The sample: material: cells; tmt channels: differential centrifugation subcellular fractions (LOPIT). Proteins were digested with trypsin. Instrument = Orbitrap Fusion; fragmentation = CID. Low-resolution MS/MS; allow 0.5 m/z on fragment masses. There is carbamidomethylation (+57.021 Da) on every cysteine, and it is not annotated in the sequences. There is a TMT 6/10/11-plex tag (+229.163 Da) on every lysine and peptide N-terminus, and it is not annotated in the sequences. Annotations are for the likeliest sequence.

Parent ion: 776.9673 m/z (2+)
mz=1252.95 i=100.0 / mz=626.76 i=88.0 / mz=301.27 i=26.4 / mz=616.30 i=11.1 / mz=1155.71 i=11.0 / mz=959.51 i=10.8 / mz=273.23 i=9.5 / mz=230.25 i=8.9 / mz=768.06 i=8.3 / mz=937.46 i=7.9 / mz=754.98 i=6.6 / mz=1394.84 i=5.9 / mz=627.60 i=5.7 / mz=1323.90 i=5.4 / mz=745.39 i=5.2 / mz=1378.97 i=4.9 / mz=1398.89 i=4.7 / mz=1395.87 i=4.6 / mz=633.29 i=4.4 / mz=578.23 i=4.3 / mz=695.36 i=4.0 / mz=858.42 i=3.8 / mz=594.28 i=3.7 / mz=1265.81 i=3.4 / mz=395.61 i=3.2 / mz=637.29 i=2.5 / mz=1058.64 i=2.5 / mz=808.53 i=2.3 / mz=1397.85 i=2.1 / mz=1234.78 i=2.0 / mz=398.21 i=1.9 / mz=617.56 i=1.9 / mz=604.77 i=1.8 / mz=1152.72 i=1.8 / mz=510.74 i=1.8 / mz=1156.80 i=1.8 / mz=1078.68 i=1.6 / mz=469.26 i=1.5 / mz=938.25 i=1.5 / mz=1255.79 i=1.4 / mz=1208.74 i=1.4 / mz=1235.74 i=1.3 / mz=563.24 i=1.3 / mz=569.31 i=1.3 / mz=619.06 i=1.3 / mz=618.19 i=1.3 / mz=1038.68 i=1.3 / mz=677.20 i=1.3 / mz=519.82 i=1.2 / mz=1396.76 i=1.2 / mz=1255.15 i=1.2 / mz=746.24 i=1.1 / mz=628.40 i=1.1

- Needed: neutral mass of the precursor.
  Computed: 1551.920 Da. Method: (m/z − 1.00728) × 2.

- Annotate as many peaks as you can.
  - a1, 273.23
- b1, 301.27
- y10^2, 578.23
- b4, 594.28
- y5, 616.30
- y11^2, 626.76
- b5, 695.36
- y6, 745.39
- y6 13C, 746.24
- parent-18^2, 768.06
- b6, 808.53
- y7, 858.42
- b7, 937.46
- y8, 959.51
- y9, 1058.64
- y10, 1155.71
- y10 13C, 1156.80
- y11, 1252.95
- b10, 1265.81
- b11, 1378.97

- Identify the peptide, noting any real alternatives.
  APPVTLETNLIR (0.99)

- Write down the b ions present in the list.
  b1, b4, b5, b6, b7, b10 and b11.

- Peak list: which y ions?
  y5, y6, y7, y8, y9, y10 and y11.